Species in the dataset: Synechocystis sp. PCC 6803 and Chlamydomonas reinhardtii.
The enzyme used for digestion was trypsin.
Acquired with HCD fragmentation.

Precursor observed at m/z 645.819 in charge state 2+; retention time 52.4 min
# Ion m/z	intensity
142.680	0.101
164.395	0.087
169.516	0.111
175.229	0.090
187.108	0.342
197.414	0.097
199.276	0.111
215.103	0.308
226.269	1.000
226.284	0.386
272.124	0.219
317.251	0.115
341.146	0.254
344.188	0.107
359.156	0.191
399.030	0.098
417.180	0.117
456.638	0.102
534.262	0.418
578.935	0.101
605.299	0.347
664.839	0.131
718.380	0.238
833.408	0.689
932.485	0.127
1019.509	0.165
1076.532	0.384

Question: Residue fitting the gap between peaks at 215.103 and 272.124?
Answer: Here the gap is 57.021, a match for glycine (G) with its residue mass of 57.021.

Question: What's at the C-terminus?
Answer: The residue is arginine (R).

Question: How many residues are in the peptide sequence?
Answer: 14 residues in total.

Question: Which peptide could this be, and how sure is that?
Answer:
- DVGSVDIAGSGASR (high, 99%)

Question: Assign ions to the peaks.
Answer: a2 = 187.108, b2 = 215.103, b3 = 272.124, b4-18 = 341.146, b4 = 359.156, y6 = 534.262, y7 = 605.299, y8 = 718.380, y9 = 833.408, y10 = 932.485, y11 = 1019.509, y12 = 1076.532

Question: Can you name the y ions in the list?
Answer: y6, y7, y8, y9, y10, y11 and y12.

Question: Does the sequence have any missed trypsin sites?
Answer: The peptide contains none.

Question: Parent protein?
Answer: Magnesium-protoporphyrin IX monomethyl ester [oxidative] cyclase 1, chloroplastic (CRD1, Q9LD46, Chlamydomonas reinhardtii), residues 390 to 403.

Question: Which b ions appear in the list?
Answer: b2, b3 and b4.